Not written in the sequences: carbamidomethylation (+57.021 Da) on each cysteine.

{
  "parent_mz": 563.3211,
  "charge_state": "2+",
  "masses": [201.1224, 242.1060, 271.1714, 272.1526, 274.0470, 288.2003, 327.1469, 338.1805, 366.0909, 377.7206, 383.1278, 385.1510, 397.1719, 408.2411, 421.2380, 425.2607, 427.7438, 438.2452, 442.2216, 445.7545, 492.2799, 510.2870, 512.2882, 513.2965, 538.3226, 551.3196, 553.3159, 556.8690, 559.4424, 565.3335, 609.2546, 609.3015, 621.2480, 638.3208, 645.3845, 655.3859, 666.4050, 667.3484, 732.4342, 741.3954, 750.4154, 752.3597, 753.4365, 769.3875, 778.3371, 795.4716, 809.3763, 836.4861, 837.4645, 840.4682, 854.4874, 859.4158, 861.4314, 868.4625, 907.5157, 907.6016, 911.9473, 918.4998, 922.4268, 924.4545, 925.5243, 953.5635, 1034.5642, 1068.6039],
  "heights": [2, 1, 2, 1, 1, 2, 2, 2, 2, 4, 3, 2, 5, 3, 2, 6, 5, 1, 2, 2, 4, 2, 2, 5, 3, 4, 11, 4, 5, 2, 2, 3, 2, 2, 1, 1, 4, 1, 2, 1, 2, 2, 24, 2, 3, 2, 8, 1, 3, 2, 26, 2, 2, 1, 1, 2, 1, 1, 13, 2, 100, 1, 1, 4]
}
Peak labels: b2 201.1224, y2-NH3 271.1714, y2 288.2003, y3-NH3 408.2411, y3 425.2607, y7++ 427.7438, b5-H2O 442.2216, y4 553.3159, y5 666.4050, y6 753.4365, y7-H2O 836.4861, y7-NH3 837.4645, y7 854.4874, y8-H2O 907.5157, y8 925.5243
Suggested sequence: TVATSLQHLR (confidence 99%)
Calculated monoisotopic mass: 1124.6302 Da | Precursor mass error: -2.3 ppm | Explained intensity: 61% | Cleavages seen: 7 of 9 | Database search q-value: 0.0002 | From protein: 1-acyl-sn-glycerol-3-phosphate acyltransferase delta (AGPAT4, Q9NRZ5) | Protein positions: 154-163 | Protein's organism: Homo sapiens | Measured neutral mass: 1124.628 Da | Order not shown by the fragments: T1-V2, L9-R10

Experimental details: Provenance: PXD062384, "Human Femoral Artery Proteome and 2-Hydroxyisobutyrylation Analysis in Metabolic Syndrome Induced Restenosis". Material from Homo sapiens was analysed. Proteins were digested with trypsin. The measurements were made on timsTOF Pro. These are deconvoluted peaks, so an ion of higher charge, the precursor included, can appear at its 1+ m/z.